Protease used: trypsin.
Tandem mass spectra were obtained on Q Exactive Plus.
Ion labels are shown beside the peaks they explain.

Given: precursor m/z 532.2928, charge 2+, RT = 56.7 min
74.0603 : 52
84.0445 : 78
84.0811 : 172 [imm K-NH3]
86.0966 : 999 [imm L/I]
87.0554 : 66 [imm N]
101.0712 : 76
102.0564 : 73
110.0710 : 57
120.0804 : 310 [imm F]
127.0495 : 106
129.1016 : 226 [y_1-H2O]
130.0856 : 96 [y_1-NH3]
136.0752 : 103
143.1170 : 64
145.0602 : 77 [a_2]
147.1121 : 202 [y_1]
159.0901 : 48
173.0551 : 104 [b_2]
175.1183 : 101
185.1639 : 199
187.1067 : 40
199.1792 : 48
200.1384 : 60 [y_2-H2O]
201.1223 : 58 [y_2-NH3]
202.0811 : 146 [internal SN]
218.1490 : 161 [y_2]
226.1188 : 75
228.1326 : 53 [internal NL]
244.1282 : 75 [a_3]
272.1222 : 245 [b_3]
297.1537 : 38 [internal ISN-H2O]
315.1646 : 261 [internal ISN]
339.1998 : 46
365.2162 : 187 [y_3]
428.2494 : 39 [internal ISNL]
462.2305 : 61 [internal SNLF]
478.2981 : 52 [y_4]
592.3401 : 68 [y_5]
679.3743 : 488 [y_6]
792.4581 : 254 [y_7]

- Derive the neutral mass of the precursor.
  From (m/z − 1.00728) × 2 we get 1062.571 Da.

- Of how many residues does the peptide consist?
  It contains 10 residues.

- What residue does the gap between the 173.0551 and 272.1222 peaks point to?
  Subtraction gives 99.0671, which matches the residue mass of valine (V) (99.0684).

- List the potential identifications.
  GDVISNLFAK
Posterior probability: 0.99

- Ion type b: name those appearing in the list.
  b2 and b3.

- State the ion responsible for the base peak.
  The signal at m/z 86.0966 corresponds to imm L/I, namely the immonium ion of leucine or isoleucine.